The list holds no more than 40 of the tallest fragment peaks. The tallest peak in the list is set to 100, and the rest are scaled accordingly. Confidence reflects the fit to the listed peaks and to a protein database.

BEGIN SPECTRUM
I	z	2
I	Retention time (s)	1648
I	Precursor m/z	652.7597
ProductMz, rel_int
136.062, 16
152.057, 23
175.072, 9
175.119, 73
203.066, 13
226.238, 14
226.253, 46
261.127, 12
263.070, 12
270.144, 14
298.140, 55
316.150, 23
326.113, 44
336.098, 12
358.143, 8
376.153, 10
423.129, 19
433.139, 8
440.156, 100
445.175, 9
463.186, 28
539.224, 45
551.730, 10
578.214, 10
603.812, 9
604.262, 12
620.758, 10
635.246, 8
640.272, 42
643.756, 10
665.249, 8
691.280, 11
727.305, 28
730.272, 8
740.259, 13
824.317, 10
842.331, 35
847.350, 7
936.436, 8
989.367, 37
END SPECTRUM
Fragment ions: 175.119 = y1 +R, 326.113 = y2 +C(+47.98), 440.156 = y3 +N, 539.224 = y4 +V, 640.272 = y5 +T, 727.305 = y6 +S, 842.331 = y7 +D, 989.367 = y8 +M(+15.99), 551.730 = y9(2+) +I, 203.066 = b2 +DS, 316.150 = b3 +I, 463.186 = b4 +M(+15.99), 578.214 = b5 +D, 665.249 = b6 +S, 423.129 = y3-NH3, 824.317 = y7-H2O, 298.140 = b3-H2O, 445.175 = b4-H2O, 847.350 = b8-H2O, 175.072 = a2, 620.758 = precursor-CH4SO(2+), 643.756 = precursor-H2O(2+), 261.127 = internal-IM(+15.99), 263.070 = internal-M(+15.99)D, 376.153 = internal-IM(+15.99)D
Assignment: DSIM(+15.99)DSTVNC(+47.98)R (probable)
PTMs: oxidation on M4 and trioxidation on C10; Precursor mass error: +2.2 ppm; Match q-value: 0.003; Neutral mass: 1303.505 Da; Stretches of unproven order: D1-S2

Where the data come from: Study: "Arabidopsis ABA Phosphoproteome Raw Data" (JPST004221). The sample derives from Arabidopsis thaliana. Phosphopeptides enriched by HAMMOC (hydroxy acid-modified metal oxide chromatography); label-free quantification by data-dependent acquisition on a Q Exactive. Experimental condition: strain: Col-0; genotype: wild type; material: shoot; treatment: abscisic acid (ABA); dose: 50 µM; time: 90 min; extract: phosphopeptide enrichment (HAMMOC). Digestion protease: trypsin. Instrument: Q Exactive, HCD.